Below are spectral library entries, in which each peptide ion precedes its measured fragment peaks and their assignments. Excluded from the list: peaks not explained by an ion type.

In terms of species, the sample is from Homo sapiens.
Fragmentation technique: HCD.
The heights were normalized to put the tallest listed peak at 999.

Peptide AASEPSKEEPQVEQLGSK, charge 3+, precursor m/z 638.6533
101.072 [85] "Imm-Q"
102.056 [147] "Imm-E"
115.087 [500] "a2"
129.103 [630] "y1-18"
130.087 [102] "y1-17"
143.082 [518] "b2"
147.113 [155] "y1"
185.092 [145] "internal PS"
189.087 [195] "internal SE-28"
199.072 [178] "internal SE-18"
212.103 [206] "b3-18"
216.134 [128] "y2-18"
217.082 [314] "internal SE"
226.119 [162] "internal PQ"
227.103 [70] "internal EP"
230.114 [194] "b3"
234.145 [130] "y2"
291.166 [204] "y3"
313.187 [201] "internal PSK"
341.146 [179] "b4-18"
404.250 [161] "y4"
442.232 [129] "internal EPSK"
484.758 [88] "y9-17^2"
493.270 [309] "y9^2"
532.309 [150] "y5"
571.274 [290] "internal PSKEE"
661.352 [372] "y6"
686.361 [140] "y12^2"
729.875 [107] "y13^2"
760.421 [359] "y7"
769.400 [117] "y14-18^2"
769.892 [162] "y14-17^2"
778.402 [999] "y14^2"
833.919 [95] "y15-18^2"
871.452 [84] "y8-17"
886.440 [188] "y16^2"
888.477 [102] "y8"
929.420 [160] "b9"
985.532 [503] "y9"
1114.574 [123] "y10"
1243.617 [159] "y11"
Chance of being right: 99%

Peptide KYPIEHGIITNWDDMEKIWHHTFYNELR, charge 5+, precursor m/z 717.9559
274.158 [132] "b2-18"
275.140 [146] "b2-17"
288.203 [654] "y2"
292.166 [283] "b2"
324.147 [179] "internal WH"
413.214 [126] "b7^2"
531.269 [239] "y8-18^2"
540.266 [250] "y8^2"
633.845 [169] "b11^2"
694.355 [424] "y5"
822.428 [238] "y12^2"
841.424 [790] "y6"
924.455 [138] "y7-18"
942.470 [999] "y7"
952.472 [181] "y14^2"
1009.979 [203] "y15^2"
1061.506 [171] "y8-18"
1067.498 [279] "y16^2"
1079.528 [534] "y8"
1160.545 [129] "y17^2"
1216.589 [290] "y9"
1402.668 [230] "y10"
1403.673 [261] "y10 iso1"
Chance of being right: 99%